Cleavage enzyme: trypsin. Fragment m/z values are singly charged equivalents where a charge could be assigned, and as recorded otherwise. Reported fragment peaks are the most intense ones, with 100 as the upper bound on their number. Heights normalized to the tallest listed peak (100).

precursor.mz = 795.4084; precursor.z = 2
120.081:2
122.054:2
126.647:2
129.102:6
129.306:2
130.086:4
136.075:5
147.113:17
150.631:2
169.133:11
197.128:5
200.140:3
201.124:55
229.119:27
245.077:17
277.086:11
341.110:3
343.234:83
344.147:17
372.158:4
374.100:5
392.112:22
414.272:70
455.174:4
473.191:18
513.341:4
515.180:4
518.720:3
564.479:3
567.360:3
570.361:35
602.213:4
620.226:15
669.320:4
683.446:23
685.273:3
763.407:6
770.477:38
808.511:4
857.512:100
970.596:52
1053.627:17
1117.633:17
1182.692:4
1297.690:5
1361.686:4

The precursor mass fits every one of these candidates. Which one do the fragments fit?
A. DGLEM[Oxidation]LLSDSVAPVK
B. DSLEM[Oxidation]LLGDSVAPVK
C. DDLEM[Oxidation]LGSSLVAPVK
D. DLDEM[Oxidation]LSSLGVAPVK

Select D (DLDEM[Oxidation]LSSLGVAPVK). Matching the b and y ions to the spectrum gives 4 for A, 4 for B, 10 for C and 14 for D.

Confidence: 99%
Interpreted peaks: 129.10 (y1-H2O) | 130.09 (y1-NH3) | 147.11 (y1) | 169.13 (internal PV-CO) | 197.13 (internal PV) | 201.12 (a2) | 229.12 (b2) | 245.08 (internal DE) | 277.09 (internal EM[Oxidation]) | 343.23 (y3) | 344.15 (b3) | 374.10 (internal DEM[Oxidation]-H2O) | 392.11 (internal DEM[Oxidation]) | 414.27 (y4) | 455.17 (b4-H2O) | 473.19 (b4) | 513.34 (y5) | 570.36 (y6) | 602.21 (b5-H2O) | 620.23 (b5) | 683.45 (y7) | 763.41 (precursor-CH4SO^2) | 770.48 (y8) | 857.51 (y9) | 970.60 (y10) | 1053.63 (y11-CH4SO) | 1117.63 (y11)